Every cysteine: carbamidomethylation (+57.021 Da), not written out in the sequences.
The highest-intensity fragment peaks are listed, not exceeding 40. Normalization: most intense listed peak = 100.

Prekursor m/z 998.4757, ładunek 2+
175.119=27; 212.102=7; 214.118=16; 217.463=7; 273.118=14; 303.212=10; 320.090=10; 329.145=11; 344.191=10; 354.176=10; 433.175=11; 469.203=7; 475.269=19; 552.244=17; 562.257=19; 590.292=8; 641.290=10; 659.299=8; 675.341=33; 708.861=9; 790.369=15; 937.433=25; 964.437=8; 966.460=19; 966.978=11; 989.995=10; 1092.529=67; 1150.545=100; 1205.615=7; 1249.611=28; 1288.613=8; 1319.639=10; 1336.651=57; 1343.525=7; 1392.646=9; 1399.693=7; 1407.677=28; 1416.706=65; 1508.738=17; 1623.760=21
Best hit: LGM[Oxidation]DFPNLPYLEDGDRK
Posterior probability: 99%
Mass error: -2.0 ppm
Intensity explained: 30%
Cleavages seen: 8 of 16
From protein: glutathione transferase (gstm.1, Q6PFJ6)
Protein positions: 53-69
Observed mass: 1994.937 Da
Order not shown by the fragments: L1-D4, P9-E12, G14-D15, R16-K17
Ion assignments: 303.212 [y2] | 475.269 [y4] | 590.292 [y5] | 1092.529 [y9] | 1205.615 [y10] | 1319.639 [y11] | 1416.706 [y12] | 708.861 [y12++] | 433.175 [b4] | 1399.693 [y12-NH3] | 659.299 [b6-H2O] | 320.090 [GM[Oxidation]D internal]
Further peaks fit a co-eluting peptide: GTGGVDTASVGGVFDISNADR (2+, m/z 997.97): 175.119 [y1] | 273.118 [b4] | 562.257 [y5] | 675.341 [y6] | 790.369 [y7] | 937.433 [y8] | 1150.545 [y11] | 1249.611 [y12] | 1336.651 [y13] | 1407.677 [y14] | 1508.738 [y15] | 1623.760 [y16]

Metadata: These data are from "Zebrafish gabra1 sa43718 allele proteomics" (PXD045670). Taxonomy: Danio rerio. Recorded for this sample: material: whole brain homogenate. Protein cleavage by trypsin. Instrument = Q Exactive.